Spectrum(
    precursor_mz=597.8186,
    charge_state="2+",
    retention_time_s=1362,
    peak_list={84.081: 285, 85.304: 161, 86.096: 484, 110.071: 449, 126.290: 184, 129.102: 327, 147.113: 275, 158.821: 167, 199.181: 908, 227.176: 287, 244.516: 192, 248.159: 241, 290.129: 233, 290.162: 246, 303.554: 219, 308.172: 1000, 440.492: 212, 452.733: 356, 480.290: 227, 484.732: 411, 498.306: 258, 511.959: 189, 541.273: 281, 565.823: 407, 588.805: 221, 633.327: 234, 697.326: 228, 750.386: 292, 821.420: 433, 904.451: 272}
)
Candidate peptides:
1) ILM[+15.9949]AHDIHTK	very strong
Mods: oxidation on M3
Calculated mass: 1193.6227 Da
Error: -0.0 ppm
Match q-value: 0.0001
Source protein: N-acetyltaurine hydrolase (PTER, A6QLJ8)
Stretches of unproven order: H5-D6, I7-H8
Assignments: imm(K-NH3) = 84.08; imm(L/I) = 86.10; imm(H) = 110.07; y1-H2O+ = 129.10; y1+ = 147.11; a2+ = 199.18; b2+ = 227.18; y2+ = 248.16; y8-CH4SO++ = 452.73; y4-H2O+ = 480.29; y8++ = 484.73; y4+ = 498.31; y9++ = 541.27; parent-H2O++ = 588.81; b6+ = 697.33; y6+ = 750.39; y7+ = 821.42

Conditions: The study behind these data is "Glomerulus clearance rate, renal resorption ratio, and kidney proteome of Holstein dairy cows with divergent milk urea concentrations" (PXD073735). Source organism: Bos taurus. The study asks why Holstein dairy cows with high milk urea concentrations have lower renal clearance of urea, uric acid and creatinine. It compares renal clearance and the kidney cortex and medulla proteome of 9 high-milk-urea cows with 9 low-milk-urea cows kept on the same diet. Recorded for this sample: strain: German Holstein; material: kidney cortex and medulla; medium: total mixed ration, 15% crude protein. The peptides result from digestion with trypsin. The mass spectrometer was Q Exactive HF.